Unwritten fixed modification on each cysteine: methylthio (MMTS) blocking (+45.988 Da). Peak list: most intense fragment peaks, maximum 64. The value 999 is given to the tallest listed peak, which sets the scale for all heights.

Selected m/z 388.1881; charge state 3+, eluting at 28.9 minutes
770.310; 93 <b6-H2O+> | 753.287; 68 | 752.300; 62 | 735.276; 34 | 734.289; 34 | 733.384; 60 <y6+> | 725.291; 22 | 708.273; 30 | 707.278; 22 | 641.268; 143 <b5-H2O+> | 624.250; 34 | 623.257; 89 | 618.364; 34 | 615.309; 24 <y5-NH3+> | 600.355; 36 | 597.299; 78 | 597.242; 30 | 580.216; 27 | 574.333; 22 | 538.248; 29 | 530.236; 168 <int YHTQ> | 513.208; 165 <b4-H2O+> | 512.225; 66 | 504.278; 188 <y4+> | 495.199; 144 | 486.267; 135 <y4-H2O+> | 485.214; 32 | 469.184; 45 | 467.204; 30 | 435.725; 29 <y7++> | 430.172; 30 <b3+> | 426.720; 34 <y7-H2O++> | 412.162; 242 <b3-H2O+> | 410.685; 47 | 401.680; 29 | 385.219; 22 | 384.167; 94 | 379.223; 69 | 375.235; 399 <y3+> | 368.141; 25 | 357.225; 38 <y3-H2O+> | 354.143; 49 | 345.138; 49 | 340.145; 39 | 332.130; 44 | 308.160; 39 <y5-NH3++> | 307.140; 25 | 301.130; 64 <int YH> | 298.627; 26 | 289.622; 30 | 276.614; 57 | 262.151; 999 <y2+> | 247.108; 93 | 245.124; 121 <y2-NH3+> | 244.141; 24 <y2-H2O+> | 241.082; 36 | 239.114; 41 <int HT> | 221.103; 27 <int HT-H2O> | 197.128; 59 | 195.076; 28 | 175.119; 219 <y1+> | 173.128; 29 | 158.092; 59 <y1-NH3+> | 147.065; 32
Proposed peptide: EYHTQEISR (confidence 99%)
Modifications: none; Molecular formula: C49H75N15O18; Precursor mass error: +0.9 ppm; Share of listed intensity explained: 64%; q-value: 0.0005; Protein match: Kinesin-like protein KIF20B (Kif20b, Q80WE4); Organism: Mus musculus; Measured neutral mass: 1161.542 Da; Residues whose order the peaks leave open: E1-Y2, T4-Q5

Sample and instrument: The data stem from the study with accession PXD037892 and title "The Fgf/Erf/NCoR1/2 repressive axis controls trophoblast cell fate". Sample: Mus musculus. Sample details: strain: TSGFP trophoblast stem cell line; material: trophoblast stem cells; genotype: Tbl1x-3xFlag overexpression; treatment: PD0325901; dose: 3 µM; extract: anti-FLAG co-immunoprecipitation of nuclear extract, on-bead digest; method: Orbitrap Fusion Lumos. Protease: trypsin. MS2 fragmentation method: HCD.